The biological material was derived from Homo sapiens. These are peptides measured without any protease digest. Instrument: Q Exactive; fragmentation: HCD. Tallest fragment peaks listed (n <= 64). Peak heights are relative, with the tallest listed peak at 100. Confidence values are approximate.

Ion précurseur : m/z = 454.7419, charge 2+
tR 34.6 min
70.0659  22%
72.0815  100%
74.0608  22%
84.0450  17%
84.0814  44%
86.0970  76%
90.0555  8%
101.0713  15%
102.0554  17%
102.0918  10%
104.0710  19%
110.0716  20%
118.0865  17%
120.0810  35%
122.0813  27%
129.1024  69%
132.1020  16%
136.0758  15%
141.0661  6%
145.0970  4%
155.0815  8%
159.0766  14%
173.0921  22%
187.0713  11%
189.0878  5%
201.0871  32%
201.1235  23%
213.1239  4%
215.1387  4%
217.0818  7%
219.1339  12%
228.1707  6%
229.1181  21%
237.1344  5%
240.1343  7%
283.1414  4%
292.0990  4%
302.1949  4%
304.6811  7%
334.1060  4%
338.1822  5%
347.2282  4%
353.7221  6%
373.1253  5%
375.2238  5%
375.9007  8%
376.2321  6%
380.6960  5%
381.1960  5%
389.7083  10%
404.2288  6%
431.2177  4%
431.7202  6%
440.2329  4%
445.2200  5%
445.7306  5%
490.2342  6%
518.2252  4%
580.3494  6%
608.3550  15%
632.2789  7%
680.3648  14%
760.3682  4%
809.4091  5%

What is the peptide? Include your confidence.
VESM(+15.99)VKSL (0.99)

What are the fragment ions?
immonium V = 72.0815, immonium E-H2O = 84.0450, immonium K-NH3 = 84.0814, immonium L/I = 86.0970, immonium E = 102.0554, y1 = 132.1020, a2 = 201.1235, y4-NH3(2+) = 215.1387, y2 = 219.1339, b2 = 229.1181, y3 = 347.2282, y6 = 680.3648, y7 = 809.4091

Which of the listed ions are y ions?
y1, y2, y3, y6 and y7.

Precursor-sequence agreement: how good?
The calculated m/z equals 454.7415; accordingly, the error equals +0.9 ppm.

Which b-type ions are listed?
b2.

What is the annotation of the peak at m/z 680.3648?
m/z 680.3648: y6, the last 6 residues (SMVKSL), charge 1+.